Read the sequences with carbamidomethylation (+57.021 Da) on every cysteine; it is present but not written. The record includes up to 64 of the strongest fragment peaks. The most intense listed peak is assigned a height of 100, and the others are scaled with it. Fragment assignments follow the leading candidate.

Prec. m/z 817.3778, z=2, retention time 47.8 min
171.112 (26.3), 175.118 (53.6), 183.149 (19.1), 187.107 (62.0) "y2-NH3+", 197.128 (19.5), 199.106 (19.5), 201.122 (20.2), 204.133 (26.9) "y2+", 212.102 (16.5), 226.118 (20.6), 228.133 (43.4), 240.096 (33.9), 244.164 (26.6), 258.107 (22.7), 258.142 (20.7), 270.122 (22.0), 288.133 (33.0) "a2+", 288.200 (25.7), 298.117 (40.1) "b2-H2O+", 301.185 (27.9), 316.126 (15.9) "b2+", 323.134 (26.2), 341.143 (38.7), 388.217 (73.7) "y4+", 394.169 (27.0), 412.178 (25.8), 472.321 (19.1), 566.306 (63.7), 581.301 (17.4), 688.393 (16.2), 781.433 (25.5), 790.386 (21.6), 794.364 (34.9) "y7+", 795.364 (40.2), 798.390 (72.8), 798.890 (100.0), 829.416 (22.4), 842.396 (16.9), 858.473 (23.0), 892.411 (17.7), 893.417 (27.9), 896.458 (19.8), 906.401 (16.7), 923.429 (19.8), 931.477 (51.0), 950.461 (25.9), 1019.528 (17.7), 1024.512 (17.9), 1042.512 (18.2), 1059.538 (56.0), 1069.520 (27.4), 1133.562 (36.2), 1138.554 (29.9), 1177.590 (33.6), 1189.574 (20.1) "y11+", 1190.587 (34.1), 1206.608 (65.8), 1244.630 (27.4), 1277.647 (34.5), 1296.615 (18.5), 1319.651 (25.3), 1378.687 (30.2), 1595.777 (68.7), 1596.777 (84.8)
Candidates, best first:
* EWEGPLQYQDPSGK (confidence 90%)
Modified residues: none
Chemical formula: C73H104N18O25
Theoretical neutral mass: 1632.7420 Da
Matched intensity: 15%
Bonds covered: 5 of 13
Stretches of unproven order: E1-W2, G4-Q7, Y8-D10, P11-S12, G13-K14

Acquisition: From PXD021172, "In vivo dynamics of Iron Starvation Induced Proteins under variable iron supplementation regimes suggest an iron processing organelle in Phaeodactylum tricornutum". Sample species: Phaeodactylum tricornutum. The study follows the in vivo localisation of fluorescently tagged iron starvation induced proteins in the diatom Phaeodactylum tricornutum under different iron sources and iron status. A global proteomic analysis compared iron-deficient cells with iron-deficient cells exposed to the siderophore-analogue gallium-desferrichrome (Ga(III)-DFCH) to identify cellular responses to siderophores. Recorded for this sample: material: cells. The proteins underwent trypsin digestion. The instrument used was Q Exactive Plus.